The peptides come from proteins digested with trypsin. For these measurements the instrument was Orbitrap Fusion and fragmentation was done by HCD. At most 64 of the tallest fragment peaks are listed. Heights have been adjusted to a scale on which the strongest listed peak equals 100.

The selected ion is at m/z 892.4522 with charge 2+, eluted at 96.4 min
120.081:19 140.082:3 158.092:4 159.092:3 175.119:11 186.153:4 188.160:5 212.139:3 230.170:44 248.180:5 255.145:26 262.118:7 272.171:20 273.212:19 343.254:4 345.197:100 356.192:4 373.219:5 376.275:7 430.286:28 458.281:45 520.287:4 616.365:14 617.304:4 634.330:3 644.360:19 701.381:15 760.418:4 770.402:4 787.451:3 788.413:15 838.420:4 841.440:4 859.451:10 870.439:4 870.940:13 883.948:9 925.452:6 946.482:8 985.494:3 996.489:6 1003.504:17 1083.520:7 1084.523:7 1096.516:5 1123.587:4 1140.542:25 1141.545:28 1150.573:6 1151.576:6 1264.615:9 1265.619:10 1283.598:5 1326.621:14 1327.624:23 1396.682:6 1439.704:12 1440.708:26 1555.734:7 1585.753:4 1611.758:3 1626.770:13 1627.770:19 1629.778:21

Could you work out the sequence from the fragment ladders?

With a charge of 2+, the precursor at m/z 892.4522 amounts to 1782.890 Da as a neutral molecule.

y series | from C-terminus | start H2O + H+ (19.018):
y1 175.119: +156.101 = R
y2 272.171: +97.052 = P
y3 373.219: +101.048 = T
y4 520.287: +147.068 = F
y5 634.330: +114.043 = N
y7 838.420: +204.090 = a gap, perhaps F + G
y8 925.452: +87.032 = S
y9 996.489: +71.037 = A
y10 1083.520: +87.031 = S
y11 1140.542: +57.022 = G
y12 1326.621: +186.079 = W
y13 1439.704: +113.083 = L/I
From the last y ion to the whole peptide (MH+): 344.19 = D with the terminal +229.16

b ions read from the N-terminal end; the starting point is a proton (1.007):
b1 345.197: +344.190 = D with the terminal +229.16
b2 458.281: +113.084 = L/I
b3 644.360: +186.079 = W
b4 701.381: +57.021 = G
b5 788.413: +87.032 = S
b6 859.451: +71.038 = A
b7 946.482: +87.031 = S
b8 1003.504: +57.022 = G
b9 1150.573: +147.069 = F
b10 1264.615: +114.042 = N

The spectrum is assigned to [+229.1629]-DLWGSASGFNFTPR, calculated mass 1782.889 Da. The masses do not tell L from I, so that choice is not read from the ladders.

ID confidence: confident
Ion assignments: imm F at 120.081 | y1-NH3 at 158.092 | imm W at 159.092 | y1 at 175.119 | tag ion at 230.170 | y2-NH3 at 255.145 | int(FN) at 262.118 | y2 at 272.171 | b1 at 345.197 | y3-NH3 at 356.192 | y3 at 373.219 | a2 at 430.286 | b2 at 458.281 | y4 at 520.287 | a3 at 616.365 | y5-NH3 at 617.304 | y5 at 634.330 | b3 at 644.360 | b4 at 701.381 | a5 at 760.418 | b5-H2O at 770.402 | b5 at 788.413 | y7 at 838.420 | b6-H2O at 841.440 | b6 at 859.451 | y8 at 925.452 | b7 at 946.482 | b8-H2O at 985.494 | y9 at 996.489 | b8 at 1003.504 | y10 at 1083.520 | y10 isotope at 1084.523 | y11 at 1140.542 | y11 isotope at 1141.545 | b9 at 1150.573 | b9 isotope at 1151.576 | b10 at 1264.615 | b10 isotope at 1265.619 | y12 at 1326.621 | y13 at 1439.704